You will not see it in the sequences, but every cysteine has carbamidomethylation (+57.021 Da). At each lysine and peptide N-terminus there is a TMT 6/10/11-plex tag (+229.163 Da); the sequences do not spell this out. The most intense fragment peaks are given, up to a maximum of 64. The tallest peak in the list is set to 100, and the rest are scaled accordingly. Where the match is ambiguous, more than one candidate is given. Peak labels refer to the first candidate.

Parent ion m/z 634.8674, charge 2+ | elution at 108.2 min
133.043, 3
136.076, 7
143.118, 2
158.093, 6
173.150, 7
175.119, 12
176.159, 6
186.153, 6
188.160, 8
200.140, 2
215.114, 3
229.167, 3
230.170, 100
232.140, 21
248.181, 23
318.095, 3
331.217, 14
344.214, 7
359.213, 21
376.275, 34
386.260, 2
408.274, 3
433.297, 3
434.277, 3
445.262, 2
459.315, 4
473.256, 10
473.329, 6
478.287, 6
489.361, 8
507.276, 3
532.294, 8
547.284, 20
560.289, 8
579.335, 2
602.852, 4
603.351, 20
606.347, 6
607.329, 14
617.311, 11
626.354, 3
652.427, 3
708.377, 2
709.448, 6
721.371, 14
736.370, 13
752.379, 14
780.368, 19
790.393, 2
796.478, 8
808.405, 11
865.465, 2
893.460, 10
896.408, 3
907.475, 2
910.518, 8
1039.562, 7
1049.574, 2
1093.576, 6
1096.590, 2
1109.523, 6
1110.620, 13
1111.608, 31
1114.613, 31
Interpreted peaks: {"y1 +K": 376.275, "y2 +L": 489.361, "y3 +Y": 652.427, "y4 +G": 709.448, "y5 +S": 796.478, "y6 +N": 910.518, "b1 +E": 359.213, "b2 +N": 473.256, "b3 +S": 560.289, "b4 +G": 617.311, "b5 +Y": 780.368, "b6 +L": 893.460, "a1": 331.217, "a2": 445.262, "a3": 532.294, "a5": 752.379, "a6": 865.465, "precursor-NH3^2+": 626.354, "imm. Y": 136.076, "whole tag": 230.170}
Sequence: ENSGYLK (99%)
Chemical formula: C51[13C]8H95N11[15N]2O17
Calculated mass: 1267.7178 Da
Error: +1.9 ppm
Bond coverage: 6 of 6
Organism: Homo sapiens
Measured neutral mass: 1267.720 Da
Residues whose order the peaks leave open: none

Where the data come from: Source species: Homo sapiens. Protein digestion was performed with trypsin. The mass spectrometer used was Q Exactive, with HCD as the fragmentation method.